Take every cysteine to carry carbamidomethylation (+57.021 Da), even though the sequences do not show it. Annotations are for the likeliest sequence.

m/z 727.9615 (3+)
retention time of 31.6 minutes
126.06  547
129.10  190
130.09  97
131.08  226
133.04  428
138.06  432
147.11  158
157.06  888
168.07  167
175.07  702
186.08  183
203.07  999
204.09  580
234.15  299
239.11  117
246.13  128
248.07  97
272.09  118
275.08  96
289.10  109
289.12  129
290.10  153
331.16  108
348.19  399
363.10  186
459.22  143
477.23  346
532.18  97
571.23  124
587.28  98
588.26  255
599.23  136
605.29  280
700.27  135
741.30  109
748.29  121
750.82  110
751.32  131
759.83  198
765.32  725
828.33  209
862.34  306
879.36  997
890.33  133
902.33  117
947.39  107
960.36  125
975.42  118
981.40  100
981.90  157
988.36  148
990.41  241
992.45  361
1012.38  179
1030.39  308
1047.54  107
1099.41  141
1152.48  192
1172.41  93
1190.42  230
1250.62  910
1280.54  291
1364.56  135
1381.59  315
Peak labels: 147.11 y1 +K, 234.15 y2 +S, 348.19 y3 +N, 477.23 y4 +E, 605.29 y5 +Q, 765.32 y6 +C, 879.36 y7 +N, 992.45 y8 +L, 1152.48 y9 +C, 1280.54 y11 +GA, 1381.59 y12 +T, 759.83 y13²⁺ +H, 990.41 y17²⁺, 203.07 b2 +SD, 290.10 b3 +S, 902.33 b8, 1030.39 b10 +GA, 1190.42 b11 +C, 129.10 y1-H2O, 130.09 y1-NH3, 331.16 y3-NH3, 459.22 y4-H2O, 587.28 y5-H2O, 588.26 y5-NH3, 748.29 y6-NH3, 862.34 y7-NH3, 975.42 y8-NH3, 1364.56 y12-NH3, 750.82 y13-H2O²⁺, 751.32 y13-NH3²⁺, 981.40 y17-H2O²⁺, 981.90 y17-NH3²⁺, 272.09 b3-H2O, 1012.38 b10-H2O, 1172.41 b11-H2O, 700.27 b13-H2O²⁺, 175.07 a2, 239.11 internal HT, 248.07 internal SC, 275.08 internal NC, 289.10 internal CQ, 363.10 internal DSC, 532.18 internal NCQE, 133.04 Imm-C(cam)
Proposed peptide: SDSCDVHTGACLNCQENSK, probability 0.99
PTMs: only the fixed ones | Monoisotopic mass: 2180.8521 Da | Precursor error: +4.8 ppm | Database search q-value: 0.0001 | Protein match: Multiple epidermal growth factor-like domains protein 9 (Megf9, Q8BH27) | Protein positions: 305-323 | Stretches of unproven order: S1-D2, C4-V6, G9-A10

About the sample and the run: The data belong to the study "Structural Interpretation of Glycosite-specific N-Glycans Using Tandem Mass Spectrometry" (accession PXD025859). Sample details: organism: Mus musculus; material: brain; treatment: untreated; extract: MAX glycopeptide enrichment. For digestion, trypsin was used. These are HCD spectra acquired on Orbitrap Fusion Lumos.